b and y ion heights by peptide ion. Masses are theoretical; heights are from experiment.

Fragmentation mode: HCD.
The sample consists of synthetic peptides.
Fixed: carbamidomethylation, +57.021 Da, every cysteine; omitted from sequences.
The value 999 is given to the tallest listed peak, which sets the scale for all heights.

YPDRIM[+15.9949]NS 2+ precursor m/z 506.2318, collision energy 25
106.050 / 30 y1; 220.093 / 140 y2; 261.123 / 150 b2; 367.128 / 60 y3; 396.689 / 90 b6 2+;
424.700 / 999 y7 2+; 453.711 / 260 b7 2+; 532.251 / 80 b4; 645.336 / 60 b5; 751.340 / 370 y6;
792.371 / 220 b6; 848.393 / 679 y7

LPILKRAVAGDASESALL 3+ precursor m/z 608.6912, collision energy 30
132.102 / 500 y1; 211.144 / 194 b2; 245.186 / 438 y2; 324.228 / 173 b3; 437.312 / 61 b4;
567.853 / 102 b11 2+; 603.372 / 235 b12 2+; 646.888 / 336 b13 2+; 711.409 / 459 b14 2+; 754.925 / 632 b15 2+;
790.444 / 999 b16 2+; 846.986 / 173 b17 2+; 891.614 / 61 b8; 962.651 / 51 b9; 1134.699 / 20 b11;
1205.736 / 31 b12; 1292.769 / 10 b13

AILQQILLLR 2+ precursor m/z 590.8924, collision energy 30
175.119 / 150 y1; 185.128 / 559 b2; 288.203 / 150 y2; 298.213 / 160 b3; 401.287 / 260 y3;
426.271 / 90 b4; 442.290 / 100 y7 2+; 498.832 / 170 y8 2+; 514.371 / 320 y4; 554.330 / 100 b5;
627.455 / 420 y5; 667.414 / 60 b6; 755.514 / 999 y6; 883.572 / 819 y7; 996.656 / 629 y8

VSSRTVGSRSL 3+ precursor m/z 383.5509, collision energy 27
187.108 / 10 b2; 481.773 / 200 y9 2+; 519.289 / 50 y5; 525.289 / 999 y10 2+; 531.289 / 20 b5

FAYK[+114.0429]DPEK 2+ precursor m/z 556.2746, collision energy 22
147.113 / 140 y1; 219.113 / 509 b2; 373.208 / 619 y3; 382.176 / 60 b3; 447.222 / 599 y6 2+;
482.740 / 130 y7 2+; 488.235 / 190 y4; 624.314 / 140 b4; 730.373 / 300 y5; 739.341 / 430 b5;
893.436 / 999 y6; 964.473 / 220 y7; 965.436 / 180 b7